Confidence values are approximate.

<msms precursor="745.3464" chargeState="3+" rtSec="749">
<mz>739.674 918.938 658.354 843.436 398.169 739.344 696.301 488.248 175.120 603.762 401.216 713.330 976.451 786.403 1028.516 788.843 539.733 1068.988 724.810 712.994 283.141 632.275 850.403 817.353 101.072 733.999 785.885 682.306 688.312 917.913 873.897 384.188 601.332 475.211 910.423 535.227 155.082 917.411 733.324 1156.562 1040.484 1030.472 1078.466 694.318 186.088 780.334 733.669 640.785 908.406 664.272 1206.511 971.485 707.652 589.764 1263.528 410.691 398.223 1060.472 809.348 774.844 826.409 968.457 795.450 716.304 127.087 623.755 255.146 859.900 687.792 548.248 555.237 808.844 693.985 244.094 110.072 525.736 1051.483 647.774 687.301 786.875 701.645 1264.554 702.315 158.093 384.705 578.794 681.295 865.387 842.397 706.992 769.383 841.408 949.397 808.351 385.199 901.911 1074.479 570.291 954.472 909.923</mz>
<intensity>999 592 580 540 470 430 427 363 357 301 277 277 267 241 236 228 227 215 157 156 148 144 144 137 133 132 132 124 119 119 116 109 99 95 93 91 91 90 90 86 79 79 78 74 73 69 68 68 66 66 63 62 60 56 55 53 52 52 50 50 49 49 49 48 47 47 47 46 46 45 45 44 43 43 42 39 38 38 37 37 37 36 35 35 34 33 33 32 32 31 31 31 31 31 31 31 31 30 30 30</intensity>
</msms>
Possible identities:
1. PGQDHEREEQGQGQGLSPER	secure
PTMs: none; Formula: C89H140N32O36; Error: +2.9 ppm; Intensity explained: 85%; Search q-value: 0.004; Protein match: Protamine-2 (Prm2, P07978); Residues: 17-36; Protein's organism: Mus musculus; Measured neutral mass: 2233.017 Da; Cleavage: one end was not made by the enzyme; Residues whose order the peaks leave open: P18-E19
Peak annotations: 101.07 Q immonium, 110.07 H immonium, 127.09 a2, 155.08 b2, 158.09 y1-NH3, 175.12 y1, 186.09 internal GQ, 244.09 internal QD, 255.15 a3, 283.14 b3, 384.19 y3-NH3, 384.71 y7-H2O^2, 385.20 y7-NH3^2, 398.17 b4, 401.22 y3, 410.69 b7^2, 475.21 b8^2, 488.25 y4, 535.23 b5, 539.73 b9^2, 578.79 y11^2, 601.33 y5, 603.76 b10^2, 623.76 b11-NH3^2, 632.28 b11^2, 658.35 y6, 664.27 b6, 687.30 b12-H2O^2, 687.79 b12-NH3^2, 693.99 y18^3, 694.32 y18^3 M+1, 696.30 b12^2, 712.99 y19^3, 713.33 y19^3 M+1, 716.30 b13-NH3^2, 724.81 b13^2, 739.34 prec-H2O^3, 739.67 prec-NH3^3, 769.38 y7-NH3, 780.33 b14-NH3^2, 785.89 y14^2, 788.84 b14^2, 808.35 b15-H2O^2, 808.84 b15-NH3^2, 809.35 b15-NH3^2 M+1, 817.35 b15^2, 826.41 y8-NH3, 841.41 y15-H2O^2, 843.44 y8, 850.40 y15^2, 865.39 b16-NH3^2, 873.90 b16^2, 908.41 b17-H2O^2, 909.92 y16-H2O^2, 910.42 y16-NH3^2, 917.41 b17^2, 917.91 b17^2 M+1, 918.94 y16^2, 954.47 y9-NH3, 971.49 y9, 976.45 y17^2, 1028.52 y10, 1040.48 y18^2, 1060.47 y19-NH3^2, 1068.99 y19^2, 1078.47 b9, 1156.56 y11, 1206.51 b10, 1263.53 b11

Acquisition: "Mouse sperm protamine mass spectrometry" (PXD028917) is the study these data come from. Species sampled: Mus musculus. Sample details: material: sperm; extract: acid-extracted protein, gel band of protamine 1 and 2. Proteins were proteolysed with trypsin. The data come from Q Exactive.